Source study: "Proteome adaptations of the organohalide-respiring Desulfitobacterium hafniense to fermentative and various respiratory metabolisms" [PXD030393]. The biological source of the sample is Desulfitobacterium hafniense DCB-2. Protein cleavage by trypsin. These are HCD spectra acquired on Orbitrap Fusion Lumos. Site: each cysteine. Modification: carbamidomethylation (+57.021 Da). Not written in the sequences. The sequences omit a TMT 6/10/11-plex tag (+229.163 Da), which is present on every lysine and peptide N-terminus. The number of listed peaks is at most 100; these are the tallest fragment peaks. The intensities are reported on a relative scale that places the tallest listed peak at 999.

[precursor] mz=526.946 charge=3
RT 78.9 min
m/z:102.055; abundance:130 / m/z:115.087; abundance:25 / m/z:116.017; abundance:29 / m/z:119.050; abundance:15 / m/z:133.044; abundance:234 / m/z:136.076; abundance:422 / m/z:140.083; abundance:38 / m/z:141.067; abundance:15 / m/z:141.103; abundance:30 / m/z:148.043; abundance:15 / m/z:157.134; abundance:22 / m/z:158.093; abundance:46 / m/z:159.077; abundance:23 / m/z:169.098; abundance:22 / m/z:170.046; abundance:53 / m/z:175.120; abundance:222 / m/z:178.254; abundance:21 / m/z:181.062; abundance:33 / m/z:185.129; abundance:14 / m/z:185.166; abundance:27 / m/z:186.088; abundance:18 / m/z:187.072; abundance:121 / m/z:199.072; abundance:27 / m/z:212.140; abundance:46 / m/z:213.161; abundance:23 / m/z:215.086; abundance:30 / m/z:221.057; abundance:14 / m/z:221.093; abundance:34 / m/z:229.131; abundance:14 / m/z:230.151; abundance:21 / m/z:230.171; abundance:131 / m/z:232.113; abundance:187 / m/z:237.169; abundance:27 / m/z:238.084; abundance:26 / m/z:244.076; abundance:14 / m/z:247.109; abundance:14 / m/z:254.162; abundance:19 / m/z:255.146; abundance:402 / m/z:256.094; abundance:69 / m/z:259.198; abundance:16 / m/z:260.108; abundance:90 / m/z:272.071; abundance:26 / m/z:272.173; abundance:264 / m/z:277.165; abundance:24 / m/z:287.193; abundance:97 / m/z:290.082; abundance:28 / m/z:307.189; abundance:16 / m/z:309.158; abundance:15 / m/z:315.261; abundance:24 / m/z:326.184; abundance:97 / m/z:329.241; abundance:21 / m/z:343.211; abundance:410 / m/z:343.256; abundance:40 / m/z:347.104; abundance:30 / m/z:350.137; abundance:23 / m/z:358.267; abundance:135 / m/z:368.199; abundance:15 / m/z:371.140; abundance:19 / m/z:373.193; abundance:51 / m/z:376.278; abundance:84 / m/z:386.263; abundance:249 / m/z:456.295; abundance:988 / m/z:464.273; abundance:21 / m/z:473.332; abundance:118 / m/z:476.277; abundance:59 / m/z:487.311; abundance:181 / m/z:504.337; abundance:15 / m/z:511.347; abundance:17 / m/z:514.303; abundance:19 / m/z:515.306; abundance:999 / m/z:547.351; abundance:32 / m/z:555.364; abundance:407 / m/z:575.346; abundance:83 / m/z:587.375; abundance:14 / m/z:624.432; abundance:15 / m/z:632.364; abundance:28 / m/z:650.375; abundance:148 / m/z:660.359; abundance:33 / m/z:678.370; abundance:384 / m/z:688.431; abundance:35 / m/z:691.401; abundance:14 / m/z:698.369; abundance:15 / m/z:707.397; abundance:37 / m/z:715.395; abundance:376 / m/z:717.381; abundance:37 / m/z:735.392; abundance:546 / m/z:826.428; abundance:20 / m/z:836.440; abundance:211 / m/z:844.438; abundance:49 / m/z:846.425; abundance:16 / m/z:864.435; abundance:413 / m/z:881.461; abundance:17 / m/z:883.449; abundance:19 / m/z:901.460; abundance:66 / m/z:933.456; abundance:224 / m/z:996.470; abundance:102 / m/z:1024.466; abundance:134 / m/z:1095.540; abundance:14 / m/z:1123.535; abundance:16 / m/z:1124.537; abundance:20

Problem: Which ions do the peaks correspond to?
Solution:
175.12  y1 +R
272.17  y2 +P
343.21  y3 +A
456.30  y4 +L
555.36  y5 +V
715.40  y6 +C
844.44  y7 +E
901.46  y8 +G
287.19  b1 +G
386.26  b2 +V
515.31  b3 +E
678.37  b4 +Y
735.39  b5 +G
864.44  b6 +E
1024.47  b7 +C
1123.54  b8 +V
158.09  y1-NH3
254.16  y2-H2O
255.15  y2-NH3
326.18  y3-NH3
698.37  y6-NH3
826.43  y7-H2O
883.45  y8-H2O
660.36  b4-H2O
717.38  b5-H2O
846.43  b6-H2O
259.20  a1
358.27  a2
487.31  a3
650.38  a4
707.40  a5
836.44  a6
996.47  a7
1095.54  a8
141.10  int. AP-CO
157.13  int. LA-CO
159.08  int. GE-CO
169.10  int. AP
185.13  int. LA
185.17  int. VL-CO
187.07  int. GE
213.16  int. VL
221.09  int. YG
232.11  int. CV-CO
260.11  int. CV
272.07  int. EC-H2O
290.08  int. EC
347.10  int. GEC
350.14  int. EYG
373.19  int. CVL
102.06  immonium E
133.04  immonium C(cam)
136.08  immonium Y
230.17  cleaved tag
1124.54  b8 13C

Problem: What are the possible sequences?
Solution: GVEYGECVLAPR
Match confidence: 0.99
Could also be: n/a

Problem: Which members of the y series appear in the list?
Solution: y1, y2, y3, y4, y5, y6, y7 and y8.

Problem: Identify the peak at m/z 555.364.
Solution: What appears at m/z 555.364 is y5, namely the last 5 residues (VLAPR), charge 1+.

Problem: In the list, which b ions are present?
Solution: b1, b2, b3, b4, b5, b6, b7 and b8.